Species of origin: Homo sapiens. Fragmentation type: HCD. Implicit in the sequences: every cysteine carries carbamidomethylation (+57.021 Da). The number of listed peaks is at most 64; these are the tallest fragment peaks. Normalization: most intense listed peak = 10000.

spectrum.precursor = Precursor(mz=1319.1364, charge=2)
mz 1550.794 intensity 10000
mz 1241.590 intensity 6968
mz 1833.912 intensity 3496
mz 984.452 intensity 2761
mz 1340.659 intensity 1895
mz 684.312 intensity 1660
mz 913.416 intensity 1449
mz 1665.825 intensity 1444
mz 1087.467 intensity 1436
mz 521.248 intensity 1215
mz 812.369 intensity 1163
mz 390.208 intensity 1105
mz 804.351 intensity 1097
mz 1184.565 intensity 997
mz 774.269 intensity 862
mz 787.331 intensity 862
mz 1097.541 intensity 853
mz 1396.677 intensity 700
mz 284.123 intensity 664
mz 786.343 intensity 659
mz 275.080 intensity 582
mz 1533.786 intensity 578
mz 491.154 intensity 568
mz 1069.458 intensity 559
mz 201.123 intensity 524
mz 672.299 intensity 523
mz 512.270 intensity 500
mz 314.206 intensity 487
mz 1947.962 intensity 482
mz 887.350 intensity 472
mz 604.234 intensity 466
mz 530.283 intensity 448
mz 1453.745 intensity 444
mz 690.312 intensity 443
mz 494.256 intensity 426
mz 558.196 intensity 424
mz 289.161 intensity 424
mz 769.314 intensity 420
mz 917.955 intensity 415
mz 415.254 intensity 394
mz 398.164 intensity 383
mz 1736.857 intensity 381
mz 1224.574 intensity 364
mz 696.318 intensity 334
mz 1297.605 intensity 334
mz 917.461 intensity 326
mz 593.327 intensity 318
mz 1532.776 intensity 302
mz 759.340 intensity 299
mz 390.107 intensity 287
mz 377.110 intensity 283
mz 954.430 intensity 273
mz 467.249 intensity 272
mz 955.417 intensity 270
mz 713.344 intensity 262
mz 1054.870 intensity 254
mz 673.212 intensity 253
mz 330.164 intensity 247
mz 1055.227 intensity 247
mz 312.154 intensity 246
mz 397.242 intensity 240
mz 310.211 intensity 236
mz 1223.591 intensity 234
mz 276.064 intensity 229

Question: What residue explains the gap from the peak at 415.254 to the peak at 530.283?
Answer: Observed 115.029, residue mass 115.027, matched to aspartate (D).

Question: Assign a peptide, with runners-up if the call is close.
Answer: SLLTDCNPADPLVGSIATQYMTNR (near certain)

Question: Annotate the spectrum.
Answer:
mz,ion
289.161,y2
390.208,y3
521.248,y4
684.312,y5
812.369,y6
913.416,y7
984.452,y8
1097.541,y9
1184.565,y10
1241.590,y11
1340.659,y12
1453.745,y13
1550.794,y14
1665.825,y15
1736.857,y16
1833.912,y17
917.461,y17^2
1947.962,y18
201.123,b2
314.206,b3
415.254,b4
530.283,b5
690.312,b6
804.351,b7
1087.467,b10
1297.605,b12
1396.677,b13
1223.591,y11-18
1224.574,y11-17
1532.776,y14-18
397.242,b4-18
512.270,b5-18
672.299,b6-18
786.343,b7-18
787.331,b7-17
954.430,b9-18
955.417,b9-17
1069.458,b10-18
275.080,CN internal
276.064,DC internal
284.123,PAD internal
310.211,PLV internal
312.154,LTD-18 internal
330.164,LTD internal
377.110,TDC internal
390.107,DCN internal
398.164,NPAD internal
491.154,TDCN internal
494.256,PADPL internal
593.327,PADPLV internal
917.955,y17^2 isotope

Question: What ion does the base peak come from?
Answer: The signal at m/z 1550.794 corresponds to y14, namely the last 14 residues (PLVGSIATQYMTNR), charge 1+.

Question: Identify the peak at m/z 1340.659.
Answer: The signal at m/z 1340.659 is annotated y12: the last 12 residues (VGSIATQYMTNR), charge 1+.